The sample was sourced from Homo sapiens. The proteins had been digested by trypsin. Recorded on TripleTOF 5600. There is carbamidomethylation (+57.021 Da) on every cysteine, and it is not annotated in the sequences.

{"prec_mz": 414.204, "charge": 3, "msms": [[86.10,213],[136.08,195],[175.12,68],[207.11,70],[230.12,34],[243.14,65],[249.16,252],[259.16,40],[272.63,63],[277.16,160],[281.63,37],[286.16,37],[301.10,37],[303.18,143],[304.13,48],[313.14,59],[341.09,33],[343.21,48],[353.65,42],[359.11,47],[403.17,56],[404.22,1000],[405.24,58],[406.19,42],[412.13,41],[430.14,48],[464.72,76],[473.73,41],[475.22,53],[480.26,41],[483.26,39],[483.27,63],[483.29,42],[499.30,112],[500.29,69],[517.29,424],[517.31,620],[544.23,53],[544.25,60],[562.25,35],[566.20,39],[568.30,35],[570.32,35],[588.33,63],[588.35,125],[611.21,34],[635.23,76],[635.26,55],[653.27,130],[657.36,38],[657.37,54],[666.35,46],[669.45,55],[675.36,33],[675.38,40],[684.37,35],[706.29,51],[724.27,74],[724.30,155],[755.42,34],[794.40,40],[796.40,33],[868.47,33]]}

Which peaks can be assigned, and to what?
y(1) +R 175.12
y(2) +Q 303.18
y(3) +T 404.22
y(4) +L 517.31
y(4)²⁺ 259.16
y(5) +A 588.35
y(6) +S 675.38
b(2) +YL 277.16
b(3) +E 406.19
b(5) +CS 653.27
b(6) +A 724.30
y(2)-NH3 286.16
y(4)-H2O 499.30
y(4)-NH3 500.29
y(6)-H2O 657.37
y(8)-H2O²⁺ 473.73
b(5)-H2O 635.26
b(6)-H2O 706.29
a(2) 249.16
int TQ 230.12
int LEC 403.17
immonium L/I 86.10
immonium Y 136.08

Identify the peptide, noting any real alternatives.
YLECSALTQR, 99%

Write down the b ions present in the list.
b2, b3, b5 and b6.

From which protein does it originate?
Ras-related C3 botulinum toxin substrate 1 (RAC1, P63000), residues 154 to 163; number of other genes with the same peptide: 2.